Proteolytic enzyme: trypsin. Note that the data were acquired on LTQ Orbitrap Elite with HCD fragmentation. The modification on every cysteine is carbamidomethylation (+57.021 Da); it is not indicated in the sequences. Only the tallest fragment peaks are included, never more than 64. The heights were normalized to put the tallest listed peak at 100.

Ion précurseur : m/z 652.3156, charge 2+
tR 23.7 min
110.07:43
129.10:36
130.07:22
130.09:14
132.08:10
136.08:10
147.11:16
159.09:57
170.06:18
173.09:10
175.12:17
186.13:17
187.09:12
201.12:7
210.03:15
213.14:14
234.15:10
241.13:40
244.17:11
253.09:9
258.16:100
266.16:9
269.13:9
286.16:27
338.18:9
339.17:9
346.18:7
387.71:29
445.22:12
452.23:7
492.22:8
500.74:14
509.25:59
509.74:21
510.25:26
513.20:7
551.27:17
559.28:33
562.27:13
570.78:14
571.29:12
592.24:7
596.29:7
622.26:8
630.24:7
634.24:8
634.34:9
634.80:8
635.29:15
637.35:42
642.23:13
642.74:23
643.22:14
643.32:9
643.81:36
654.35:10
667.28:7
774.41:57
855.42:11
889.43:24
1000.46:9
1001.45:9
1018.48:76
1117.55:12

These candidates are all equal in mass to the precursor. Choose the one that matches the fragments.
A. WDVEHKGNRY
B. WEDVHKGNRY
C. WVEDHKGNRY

Pick C, WVEDHKGNRY.

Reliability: secure
Marked peaks: 110.07 imm H; 136.08 imm Y; 159.09 imm W; 253.09 internal DH; 258.16 a2; 266.16 internal HK; 286.16 b2; 338.18 y2; 387.71 y6^2+; 445.22 y7^2+; 452.23 y3; 492.22 y4-17; 500.74 y8-18^2+; 509.25 y4; 509.74 y8^2+; 510.25 y8^2+ 13C; 559.28 y9^2+; 637.35 y5; 643.32 precursor-18^2+; 667.28 b5; 774.41 y6; 889.43 y7; 1000.46 y8-18; 1001.45 y8-17; 1018.48 y8; 1117.55 y9